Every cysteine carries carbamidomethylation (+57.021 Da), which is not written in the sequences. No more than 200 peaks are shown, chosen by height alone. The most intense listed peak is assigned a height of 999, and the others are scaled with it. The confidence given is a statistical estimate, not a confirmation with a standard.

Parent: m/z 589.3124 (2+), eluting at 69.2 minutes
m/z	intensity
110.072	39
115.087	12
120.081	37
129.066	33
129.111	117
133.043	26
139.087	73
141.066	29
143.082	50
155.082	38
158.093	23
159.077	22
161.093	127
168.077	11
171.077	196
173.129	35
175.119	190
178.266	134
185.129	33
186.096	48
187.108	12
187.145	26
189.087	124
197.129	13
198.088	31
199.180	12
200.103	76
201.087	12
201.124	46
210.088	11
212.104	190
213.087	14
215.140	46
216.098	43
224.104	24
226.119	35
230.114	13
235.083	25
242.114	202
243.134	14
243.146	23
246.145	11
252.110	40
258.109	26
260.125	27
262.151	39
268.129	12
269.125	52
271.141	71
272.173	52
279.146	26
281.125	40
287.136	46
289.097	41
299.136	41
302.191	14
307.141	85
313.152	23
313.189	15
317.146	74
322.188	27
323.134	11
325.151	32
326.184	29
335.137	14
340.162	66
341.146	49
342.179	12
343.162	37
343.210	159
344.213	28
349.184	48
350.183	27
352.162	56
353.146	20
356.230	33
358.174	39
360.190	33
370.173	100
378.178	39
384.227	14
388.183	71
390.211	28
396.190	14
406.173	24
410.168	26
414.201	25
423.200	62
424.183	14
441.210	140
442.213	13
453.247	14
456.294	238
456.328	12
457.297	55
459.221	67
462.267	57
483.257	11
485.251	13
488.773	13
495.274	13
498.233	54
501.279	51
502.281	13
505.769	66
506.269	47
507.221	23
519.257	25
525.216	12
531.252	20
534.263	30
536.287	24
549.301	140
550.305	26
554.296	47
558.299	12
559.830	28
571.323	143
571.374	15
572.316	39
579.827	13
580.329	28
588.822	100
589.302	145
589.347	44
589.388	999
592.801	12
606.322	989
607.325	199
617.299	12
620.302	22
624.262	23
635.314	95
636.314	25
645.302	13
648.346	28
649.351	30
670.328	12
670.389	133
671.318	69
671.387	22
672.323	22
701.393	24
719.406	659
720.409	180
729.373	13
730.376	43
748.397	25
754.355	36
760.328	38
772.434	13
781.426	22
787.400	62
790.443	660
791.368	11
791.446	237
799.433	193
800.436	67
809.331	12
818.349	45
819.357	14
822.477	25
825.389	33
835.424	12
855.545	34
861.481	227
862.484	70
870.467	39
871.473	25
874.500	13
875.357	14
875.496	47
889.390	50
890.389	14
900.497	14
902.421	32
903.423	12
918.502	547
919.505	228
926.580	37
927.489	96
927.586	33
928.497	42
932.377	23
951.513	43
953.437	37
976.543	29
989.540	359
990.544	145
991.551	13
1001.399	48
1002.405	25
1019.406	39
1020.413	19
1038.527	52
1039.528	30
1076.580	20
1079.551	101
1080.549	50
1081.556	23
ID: TSAGAALGSLSSR - confident
Molecular formula: C47H84N16O19 | Monoisotopic mass: 1176.6099 Da | Error: +0.3 ppm | Explained intensity: 51% | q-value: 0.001 | Organism: Rhizobium etli | Neutral mass: 1176.610 Da | Cleavage: one end was not made by the enzyme
Annotation: 175.119 y1, 262.151 y2, 349.184 y3, 462.267 y4, 549.301 y5, 606.322 y6, 719.406 y7, 790.443 y8, 861.481 y9, 918.502 y10, 989.540 y11, 495.274 y11++, 1076.580 y12, 189.087 b2, 260.125 b3, 317.146 b4, 388.183 b5, 459.221 b6, 158.093 y1-NH3, 701.393 y7-H2O, 772.434 y8-H2O, 900.497 y10-H2O, 171.077 b2-H2O, 242.114 b3-H2O, 299.136 b4-H2O, 370.173 b5-H2O, 441.210 b6-H2O, 554.296 b7-H2O, 161.093 a2, 360.190 a5, 115.087 AA-CO internal, 129.066 AG internal, 141.066 SA-H2O internal, 143.082 AA internal, 159.077 SA internal, 173.129 SL-CO internal, 185.129 AL internal, 198.088 SAG-H2O internal, 200.103 AGA internal, 201.124 SL internal, 216.098 SAG internal, 271.141 AGAA internal, 287.136 SAGA internal, 313.189 GAAL internal, 442.213 b6-H2O iso1, 550.305 y5 iso1, 607.325 y6 iso1, 720.409 y7 iso1, 791.446 y8 iso1, 862.484 y9 iso1, 919.505 y10 iso1, 990.544 y11 iso1, 991.551 y11 iso2

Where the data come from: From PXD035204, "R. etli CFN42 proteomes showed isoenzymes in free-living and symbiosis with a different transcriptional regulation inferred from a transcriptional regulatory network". Sample organism: Rhizobium etli CFN 42. Sample conditions: strain: CFN42; material: free-living cells; setting: free-living culture; time: 6 h growth; medium: minimal medium with ammonium chloride and succinate. Protease used: trypsin. Instrument: LTQ, HCD.